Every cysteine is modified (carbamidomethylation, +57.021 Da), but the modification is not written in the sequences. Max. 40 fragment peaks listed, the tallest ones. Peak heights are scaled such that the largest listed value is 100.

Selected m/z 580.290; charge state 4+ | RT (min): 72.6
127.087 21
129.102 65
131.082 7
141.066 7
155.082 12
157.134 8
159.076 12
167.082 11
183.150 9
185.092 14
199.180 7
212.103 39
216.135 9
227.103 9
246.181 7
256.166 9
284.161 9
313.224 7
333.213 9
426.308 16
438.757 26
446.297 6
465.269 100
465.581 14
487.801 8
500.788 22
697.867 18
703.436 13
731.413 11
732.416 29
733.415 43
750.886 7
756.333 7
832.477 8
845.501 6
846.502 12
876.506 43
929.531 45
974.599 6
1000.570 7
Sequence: GPPLWEEDPGAKDVVHIDSEK (0.60)
Observed mass: 2317.131 Da
Ion assignments:
ion	m/z
a2	127.087
y1-H2O	129.102
b2	155.082
y13+++	465.581
y13++	697.867
Likely co-fragmented peptide: ASAPESGLLSKV, 2+, precursor 579.82. Ions: b2 159.076, y2 246.181, y3 333.213, y4 446.297, y7 703.436, y8 832.477, y9 929.531, y10 1000.570

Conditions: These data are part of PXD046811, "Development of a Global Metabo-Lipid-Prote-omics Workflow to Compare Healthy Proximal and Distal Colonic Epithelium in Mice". The sample was taken from Mus musculus. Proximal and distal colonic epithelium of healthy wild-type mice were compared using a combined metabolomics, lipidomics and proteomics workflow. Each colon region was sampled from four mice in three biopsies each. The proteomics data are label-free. Experimental condition: genotype: wild type; health: healthy. Proteins were subjected to digestion with trypsin. These are HCD spectra acquired on Q Exactive HF-X.